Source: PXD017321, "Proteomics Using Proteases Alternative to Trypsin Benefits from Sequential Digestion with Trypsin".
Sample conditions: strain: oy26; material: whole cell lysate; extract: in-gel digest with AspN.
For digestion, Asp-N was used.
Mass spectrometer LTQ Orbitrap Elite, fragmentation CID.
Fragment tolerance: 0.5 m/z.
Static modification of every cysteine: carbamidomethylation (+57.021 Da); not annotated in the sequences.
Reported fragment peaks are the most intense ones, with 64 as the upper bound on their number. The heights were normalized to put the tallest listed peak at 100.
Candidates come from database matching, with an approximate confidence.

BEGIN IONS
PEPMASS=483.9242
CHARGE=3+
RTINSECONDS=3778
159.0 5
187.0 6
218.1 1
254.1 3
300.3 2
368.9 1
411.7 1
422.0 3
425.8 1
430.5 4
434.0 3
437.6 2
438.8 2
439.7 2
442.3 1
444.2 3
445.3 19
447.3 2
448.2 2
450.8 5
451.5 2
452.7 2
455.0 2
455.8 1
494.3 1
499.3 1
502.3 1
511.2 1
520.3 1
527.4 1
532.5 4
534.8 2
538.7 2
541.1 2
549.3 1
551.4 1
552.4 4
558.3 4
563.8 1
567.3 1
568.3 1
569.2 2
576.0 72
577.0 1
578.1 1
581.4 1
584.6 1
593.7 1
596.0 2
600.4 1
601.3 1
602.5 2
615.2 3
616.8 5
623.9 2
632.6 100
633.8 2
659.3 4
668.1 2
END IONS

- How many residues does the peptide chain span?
  13 residues in total.

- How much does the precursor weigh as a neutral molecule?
  1448.751 Da, calculated as (m/z − 1.00728) × 3.

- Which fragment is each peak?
  y4 = 444.2 | y5 = 558.3 | y8²⁺ = 450.8 | y9²⁺ = 532.5 | y10²⁺ = 576.0 | y11²⁺ = 632.6 | b2 = 187.0 | b10²⁺ = 552.4 | b11²⁺ = 616.8 | a2 = 159.0

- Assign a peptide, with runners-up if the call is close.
  1. DAISYITKNPEAK [firm, 99%]

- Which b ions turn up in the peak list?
  b2, b10 and b11.